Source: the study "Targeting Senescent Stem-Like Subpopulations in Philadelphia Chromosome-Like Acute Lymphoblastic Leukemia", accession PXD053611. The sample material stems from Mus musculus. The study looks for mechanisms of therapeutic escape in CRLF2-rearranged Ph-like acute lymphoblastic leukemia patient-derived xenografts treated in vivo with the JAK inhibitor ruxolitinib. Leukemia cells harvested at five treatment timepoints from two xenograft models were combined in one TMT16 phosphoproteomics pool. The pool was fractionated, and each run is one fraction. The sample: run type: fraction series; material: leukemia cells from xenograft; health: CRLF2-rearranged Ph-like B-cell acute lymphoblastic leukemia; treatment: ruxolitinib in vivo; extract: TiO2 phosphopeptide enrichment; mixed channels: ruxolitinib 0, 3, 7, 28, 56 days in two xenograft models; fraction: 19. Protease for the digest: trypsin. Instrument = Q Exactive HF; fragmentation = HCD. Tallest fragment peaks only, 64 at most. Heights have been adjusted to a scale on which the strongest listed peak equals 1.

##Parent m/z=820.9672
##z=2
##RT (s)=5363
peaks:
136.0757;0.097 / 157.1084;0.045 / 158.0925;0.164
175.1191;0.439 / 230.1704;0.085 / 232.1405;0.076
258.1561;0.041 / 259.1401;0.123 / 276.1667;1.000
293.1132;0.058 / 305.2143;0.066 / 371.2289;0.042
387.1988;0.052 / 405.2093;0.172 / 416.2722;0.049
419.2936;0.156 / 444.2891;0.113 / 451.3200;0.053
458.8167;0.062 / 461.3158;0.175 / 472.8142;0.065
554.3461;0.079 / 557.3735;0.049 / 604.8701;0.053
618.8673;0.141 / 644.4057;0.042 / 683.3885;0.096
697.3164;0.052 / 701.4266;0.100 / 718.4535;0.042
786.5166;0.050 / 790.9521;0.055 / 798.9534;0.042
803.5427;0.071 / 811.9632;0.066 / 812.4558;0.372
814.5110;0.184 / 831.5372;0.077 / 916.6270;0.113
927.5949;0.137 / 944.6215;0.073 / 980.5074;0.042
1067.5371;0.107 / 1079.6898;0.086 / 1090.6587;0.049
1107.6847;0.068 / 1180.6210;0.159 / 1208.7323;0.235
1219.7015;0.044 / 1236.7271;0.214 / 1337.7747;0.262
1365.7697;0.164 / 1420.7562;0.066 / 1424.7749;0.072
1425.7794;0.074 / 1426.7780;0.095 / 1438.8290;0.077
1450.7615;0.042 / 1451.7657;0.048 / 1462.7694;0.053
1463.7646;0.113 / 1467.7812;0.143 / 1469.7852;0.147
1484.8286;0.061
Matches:
1. (+304.21)-RISGLIYEETR: very high, 99%
Molecular formula: C66[13C]7H122N18[15N]2O22 | Precursor mass error: -1.2 ppm | Share of listed intensity explained: 77% | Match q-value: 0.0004 | Observed mass: 1639.920 Da | Order not shown by the fragments: none
Annotated peaks:
| m/z | ion |
|---|---|
| 136.0757 | Y immonium |
| 157.1084 | y1-H2O |
| 158.0925 | y1-NH3 |
| 175.1191 | y1 |
| 258.1561 | y2-H2O |
| 259.1401 | y2-NH3 |
| 276.1667 | y2 |
| 293.1132 | internal YE |
| 305.2143 | cleaved tag |
| 371.2289 | internal ISGL |
| 387.1988 | y3-H2O |
| 405.2093 | y3 |
| 416.2722 | b5^2+ |
| 461.3158 | b1 |
| 472.8142 | b6^2+ |
| 554.3461 | b7^2+ |
| 557.3735 | b2-NH3 |
| 618.8673 | b8^2+ |
| 644.4057 | b3-NH3 |
| 683.3885 | b9^2+ |
| 697.3164 | y5 |
| 701.4266 | b4-NH3 |
| 718.4535 | b4 |
| 803.5427 | a5 |
| 811.9632 | precursor-H2O^2+ |
| 812.4558 | precursor-NH3^2+ |
| 814.5110 | b5-NH3 |
| 831.5372 | b5 |
| 916.6270 | a6 |
| 927.5949 | b6-NH3 |
| 944.6215 | b6 |
| 980.5074 | y8 |
| 1067.5371 | y9 |
| 1079.6898 | a7 |
| 1090.6587 | b7-NH3 |
| 1107.6847 | b7 |
| 1180.6210 | y10 |
| 1208.7323 | a8 |
| 1219.7015 | b8-NH3 |
| 1236.7271 | b8 |
| 1337.7747 | a9 |
| 1365.7697 | b9 |